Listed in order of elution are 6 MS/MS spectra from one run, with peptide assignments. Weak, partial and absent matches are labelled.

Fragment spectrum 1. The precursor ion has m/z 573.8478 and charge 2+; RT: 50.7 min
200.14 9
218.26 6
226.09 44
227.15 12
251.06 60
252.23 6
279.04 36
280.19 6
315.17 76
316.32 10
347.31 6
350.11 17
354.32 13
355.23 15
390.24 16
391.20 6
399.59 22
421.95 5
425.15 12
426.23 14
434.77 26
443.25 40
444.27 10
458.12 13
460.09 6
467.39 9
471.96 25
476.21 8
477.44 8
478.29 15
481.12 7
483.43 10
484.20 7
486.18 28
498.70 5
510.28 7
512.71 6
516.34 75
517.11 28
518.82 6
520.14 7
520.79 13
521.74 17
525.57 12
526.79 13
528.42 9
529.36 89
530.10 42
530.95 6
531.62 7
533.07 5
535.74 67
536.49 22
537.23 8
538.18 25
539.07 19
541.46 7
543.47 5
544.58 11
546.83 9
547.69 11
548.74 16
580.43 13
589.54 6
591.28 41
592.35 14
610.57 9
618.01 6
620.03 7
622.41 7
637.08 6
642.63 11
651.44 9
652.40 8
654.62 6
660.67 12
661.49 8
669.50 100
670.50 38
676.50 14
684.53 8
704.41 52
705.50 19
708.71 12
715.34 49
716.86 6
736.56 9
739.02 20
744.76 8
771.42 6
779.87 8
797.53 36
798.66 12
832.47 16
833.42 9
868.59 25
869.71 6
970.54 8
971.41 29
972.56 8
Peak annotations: 218.26 [y2], 315.17 [y3], 443.25 [y4], 669.50 [y6], 797.53 [y7], 868.59 [y8], 434.77 [y8++], 516.34 [y9++], 279.04 [b2], 350.11 [b3], 478.29 [b4], 591.28 [b5], 704.41 [b6], 832.47 [b7], 529.36 [b9++], 200.14 [y2-H2O], 426.23 [y4-NH3], 251.06 [a2], 444.27 [y4 isotope], 592.35 [b5 isotope], 670.50 [y6 isotope], 705.50 [b6 isotope], 798.66 [y7 isotope], 833.42 [b7 isotope], 869.71 [y8 isotope]
Sequences that fit:
1) DYAKLLKPKA | very strong, 99%

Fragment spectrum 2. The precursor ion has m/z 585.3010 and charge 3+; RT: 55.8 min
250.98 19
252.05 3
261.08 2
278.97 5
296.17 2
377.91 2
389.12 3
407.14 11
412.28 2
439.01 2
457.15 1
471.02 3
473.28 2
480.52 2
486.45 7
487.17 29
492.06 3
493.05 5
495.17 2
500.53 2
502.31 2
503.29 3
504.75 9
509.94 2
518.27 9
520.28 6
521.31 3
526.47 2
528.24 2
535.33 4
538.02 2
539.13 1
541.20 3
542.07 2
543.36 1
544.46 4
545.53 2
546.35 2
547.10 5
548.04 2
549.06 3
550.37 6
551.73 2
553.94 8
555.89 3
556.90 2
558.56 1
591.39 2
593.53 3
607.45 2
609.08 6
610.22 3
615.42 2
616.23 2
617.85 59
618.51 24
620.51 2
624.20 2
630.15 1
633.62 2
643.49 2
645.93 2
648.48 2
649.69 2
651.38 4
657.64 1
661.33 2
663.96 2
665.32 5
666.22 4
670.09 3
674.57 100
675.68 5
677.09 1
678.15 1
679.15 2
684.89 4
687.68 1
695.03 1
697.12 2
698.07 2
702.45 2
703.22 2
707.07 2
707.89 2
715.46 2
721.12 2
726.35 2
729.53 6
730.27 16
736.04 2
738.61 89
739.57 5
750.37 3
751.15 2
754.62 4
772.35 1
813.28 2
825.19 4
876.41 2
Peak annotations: 504.75 [y9++], 617.85 [y12++], 674.57 [y13++], 738.61 [y14++], 278.97 [b2], 407.14 [b3], 520.28 [b4], 730.27 [b7-NH3], 250.98 [a2]
Sequences that fit:
1) DYQIAGVMSGTKRAEK | very strong, 99%

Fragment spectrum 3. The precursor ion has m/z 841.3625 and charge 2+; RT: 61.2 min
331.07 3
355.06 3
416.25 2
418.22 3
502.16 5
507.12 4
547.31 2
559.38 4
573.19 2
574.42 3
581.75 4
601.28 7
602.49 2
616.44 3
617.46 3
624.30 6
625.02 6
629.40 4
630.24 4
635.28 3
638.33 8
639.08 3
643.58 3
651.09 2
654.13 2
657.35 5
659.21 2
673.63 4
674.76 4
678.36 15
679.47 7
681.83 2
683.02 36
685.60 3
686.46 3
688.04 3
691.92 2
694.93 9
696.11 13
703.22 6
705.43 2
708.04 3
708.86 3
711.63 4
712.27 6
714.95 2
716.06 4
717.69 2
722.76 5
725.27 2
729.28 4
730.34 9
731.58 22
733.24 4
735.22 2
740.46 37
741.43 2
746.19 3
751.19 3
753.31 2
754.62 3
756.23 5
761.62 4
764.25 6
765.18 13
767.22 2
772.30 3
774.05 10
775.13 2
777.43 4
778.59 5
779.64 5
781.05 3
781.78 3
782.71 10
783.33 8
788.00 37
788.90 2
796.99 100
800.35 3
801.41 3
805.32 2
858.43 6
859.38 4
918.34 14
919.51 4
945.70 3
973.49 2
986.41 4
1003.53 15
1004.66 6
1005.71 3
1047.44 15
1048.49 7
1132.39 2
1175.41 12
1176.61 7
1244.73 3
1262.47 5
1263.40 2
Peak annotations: 507.12 [y5], 635.28 [y6], 764.25 [y7], 683.02 [y12++], 918.34 [b8], 1047.44 [b9], 1175.41 [b10], 1262.47 [b11], 796.99 [b14++], 788.00 [b14-H2O++], 740.46 [y13++ or b13++], 919.51 [b8 isotope], 1048.49 [b9 isotope], 1263.40 [b11 isotope]
Sequences that fit:
1) DSDPRTM(ox)VEQSC(cam)GIA | very strong, 99%

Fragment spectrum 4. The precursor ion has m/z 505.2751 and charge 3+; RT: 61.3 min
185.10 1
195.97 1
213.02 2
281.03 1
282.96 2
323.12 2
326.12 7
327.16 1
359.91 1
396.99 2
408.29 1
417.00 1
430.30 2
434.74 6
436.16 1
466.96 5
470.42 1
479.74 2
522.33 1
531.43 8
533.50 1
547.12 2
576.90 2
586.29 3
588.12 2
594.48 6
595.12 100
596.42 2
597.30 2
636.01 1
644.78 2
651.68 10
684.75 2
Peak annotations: 595.12 [y11++], 651.68 [y12++], 434.74 [y12+++], 466.96 [y13+++], 326.12 [b3]
Sequences that fit:
1) DPIPEGTIIKKESS | weak, 60%
2) other | weak, 40%

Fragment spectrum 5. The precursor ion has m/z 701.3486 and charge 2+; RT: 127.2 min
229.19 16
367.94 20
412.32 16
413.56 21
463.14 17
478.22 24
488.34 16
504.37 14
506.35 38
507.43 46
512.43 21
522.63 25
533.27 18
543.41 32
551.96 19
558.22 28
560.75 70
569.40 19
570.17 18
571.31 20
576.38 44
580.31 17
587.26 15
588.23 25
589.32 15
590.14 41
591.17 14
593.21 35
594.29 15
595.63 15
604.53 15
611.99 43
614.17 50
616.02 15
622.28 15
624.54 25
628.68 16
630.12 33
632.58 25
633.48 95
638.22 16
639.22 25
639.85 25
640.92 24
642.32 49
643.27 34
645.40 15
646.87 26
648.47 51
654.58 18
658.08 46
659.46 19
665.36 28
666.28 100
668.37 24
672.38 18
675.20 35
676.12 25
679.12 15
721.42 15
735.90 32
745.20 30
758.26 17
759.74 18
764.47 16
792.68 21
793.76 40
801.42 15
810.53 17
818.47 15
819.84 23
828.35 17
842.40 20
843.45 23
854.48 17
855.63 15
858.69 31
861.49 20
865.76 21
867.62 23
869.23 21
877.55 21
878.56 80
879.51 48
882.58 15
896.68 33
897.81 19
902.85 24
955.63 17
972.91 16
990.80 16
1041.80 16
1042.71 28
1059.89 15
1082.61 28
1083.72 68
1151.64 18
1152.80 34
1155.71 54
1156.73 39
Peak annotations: 896.68 [y8], 229.19 [b2], 506.35 [b5], 593.21 [b6], 1082.61 [b10], 488.34 [b5-H2O], 1151.64 [b11-H2O], 594.29 [b6 isotope], 897.81 [y8 isotope]
Sequences that fit:
1) DIGGYSTFLQSLT | weak, 50%
2) GYGPMHSRRNRA | very weak, 10%
3) other | weak, 40%
More than one peptide fits the precursor and some of the fragments.

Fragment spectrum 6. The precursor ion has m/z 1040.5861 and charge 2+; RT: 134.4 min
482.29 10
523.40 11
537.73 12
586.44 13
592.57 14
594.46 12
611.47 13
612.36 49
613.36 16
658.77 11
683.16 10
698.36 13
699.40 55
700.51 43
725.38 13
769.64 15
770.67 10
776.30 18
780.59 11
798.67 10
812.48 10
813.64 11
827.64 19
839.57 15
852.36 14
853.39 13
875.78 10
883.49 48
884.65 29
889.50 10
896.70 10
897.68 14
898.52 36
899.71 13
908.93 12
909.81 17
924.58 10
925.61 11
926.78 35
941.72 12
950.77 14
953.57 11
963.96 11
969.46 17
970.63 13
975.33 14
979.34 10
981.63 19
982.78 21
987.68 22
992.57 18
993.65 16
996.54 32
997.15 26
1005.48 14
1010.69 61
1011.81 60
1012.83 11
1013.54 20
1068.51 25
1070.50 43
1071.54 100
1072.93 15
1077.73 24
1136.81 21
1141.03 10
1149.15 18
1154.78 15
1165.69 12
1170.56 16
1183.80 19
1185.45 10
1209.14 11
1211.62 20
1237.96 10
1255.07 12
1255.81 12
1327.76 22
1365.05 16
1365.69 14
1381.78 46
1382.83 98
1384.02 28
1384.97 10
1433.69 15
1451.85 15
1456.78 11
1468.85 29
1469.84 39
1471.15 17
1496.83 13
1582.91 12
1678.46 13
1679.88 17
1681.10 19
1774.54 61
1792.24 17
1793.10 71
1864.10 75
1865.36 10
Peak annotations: 612.36 [y6], 699.40 [y7], 1013.54 [y10], 1070.50 [y11], 1183.80 [y12], 1382.83 [y14], 698.36 [b7], 897.68 [b9], 1010.69 [b10], 1154.78 [b12], 1381.78 [b14], 1468.85 [b15], 594.46 [y6-H2O], 996.54 [y10-NH3], 1165.69 [y12-H2O], 992.57 [b10-H2O], 1451.85 [b15-NH3], 613.36 [y6 isotope], 1384.02 [y14 isotope]
Sequences that fit:
1) DLVSGIIQALGSQVSPLLAQA | very strong, 99%

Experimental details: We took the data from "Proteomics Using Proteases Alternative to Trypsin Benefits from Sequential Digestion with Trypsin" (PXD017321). The sample analysed here came from Schizosaccharomyces pombe OY26. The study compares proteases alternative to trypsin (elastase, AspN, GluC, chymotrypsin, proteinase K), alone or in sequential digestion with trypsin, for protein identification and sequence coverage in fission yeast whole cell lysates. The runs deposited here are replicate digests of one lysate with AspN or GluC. The sample: strain: oy26; material: whole cell lysate; extract: in-gel digest with AspN. The peptides result from digestion with Asp-N. Instrument and fragmentation method: LTQ Orbitrap Elite, CID. Fragment tolerance: 0.5 m/z.